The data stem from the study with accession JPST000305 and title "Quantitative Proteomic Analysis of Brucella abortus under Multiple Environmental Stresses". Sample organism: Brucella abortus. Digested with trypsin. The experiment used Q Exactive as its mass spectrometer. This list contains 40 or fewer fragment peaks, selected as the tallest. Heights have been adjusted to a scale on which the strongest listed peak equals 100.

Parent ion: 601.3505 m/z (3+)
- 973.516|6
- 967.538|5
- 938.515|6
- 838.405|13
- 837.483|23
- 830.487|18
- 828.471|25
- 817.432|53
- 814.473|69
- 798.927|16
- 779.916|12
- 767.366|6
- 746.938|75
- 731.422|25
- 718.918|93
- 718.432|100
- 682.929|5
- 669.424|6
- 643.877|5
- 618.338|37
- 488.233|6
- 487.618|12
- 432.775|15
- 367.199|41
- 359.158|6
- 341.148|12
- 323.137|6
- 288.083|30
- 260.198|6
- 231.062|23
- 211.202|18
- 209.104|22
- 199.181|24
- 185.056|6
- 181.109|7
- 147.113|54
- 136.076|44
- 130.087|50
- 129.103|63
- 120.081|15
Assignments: y1 +K (147.113) | y3 +GY (367.199) | y12+++ (487.618) | b7++ (432.775) | b12++ (718.432) | b13++ +G (746.938) | b14++ +Y (828.471) | y1-H2O (129.103) | y1-NH3 (130.087) | y11-H2O++ (643.877) | a2 (199.181) | F immonium (120.081) | Y immonium (136.076)
Plausible peptides:
- LIDRPIRPLFVDGYK, probable
Mods: none
Calculated monoisotopic mass: 1801.0250 Da
Precursor error: +2.6 ppm
Matched intensity: 49%
Bonds covered: 5 of 14
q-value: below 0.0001
Species: Brucella abortus
Precursor neutral mass: 1801.030 Da
Residues whose order the peaks leave open: L1-D3, R4-R7, P8-D12
Looks chimeric with: AHASTEGLAHVLPAFAGR, charge 3, m/z 602.32; its peaks: b2 (209.104) | y6 (618.338) | y7 (731.422) | y8 (830.487) | b9 (838.405)